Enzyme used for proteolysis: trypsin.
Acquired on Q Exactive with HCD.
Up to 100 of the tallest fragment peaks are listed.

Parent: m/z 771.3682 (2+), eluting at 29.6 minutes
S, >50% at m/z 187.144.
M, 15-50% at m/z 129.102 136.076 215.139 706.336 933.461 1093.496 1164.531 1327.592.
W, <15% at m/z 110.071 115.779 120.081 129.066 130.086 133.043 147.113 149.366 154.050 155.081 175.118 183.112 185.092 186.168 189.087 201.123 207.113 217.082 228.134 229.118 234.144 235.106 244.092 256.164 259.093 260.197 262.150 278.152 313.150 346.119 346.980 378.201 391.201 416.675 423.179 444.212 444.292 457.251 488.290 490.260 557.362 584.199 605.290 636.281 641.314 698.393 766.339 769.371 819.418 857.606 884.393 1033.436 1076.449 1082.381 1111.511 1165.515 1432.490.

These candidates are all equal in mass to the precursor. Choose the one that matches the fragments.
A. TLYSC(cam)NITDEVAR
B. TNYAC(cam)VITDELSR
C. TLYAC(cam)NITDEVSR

The answer is C. Matched b and y ions: 5 for A, 2 for B and 12 for C.

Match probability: 99%
Fragment ions:
133.043	imm. C(cam)
136.076	imm. Y
175.118	y1+
187.144	a2+
189.087	internal TD-CO
201.123	internal EV-CO
207.113	internal YA-CO
215.139	b2+
217.082	internal TD
228.134	internal NI
229.118	internal EV
235.106	internal YA
262.150	y2+
346.119	internal AC(cam)N
378.201	b3+
490.260	y4+
605.290	y5+
706.336	y6+
819.418	y7+
933.461	y8+
1093.496	y9+
1164.531	y10+
1327.592	y11+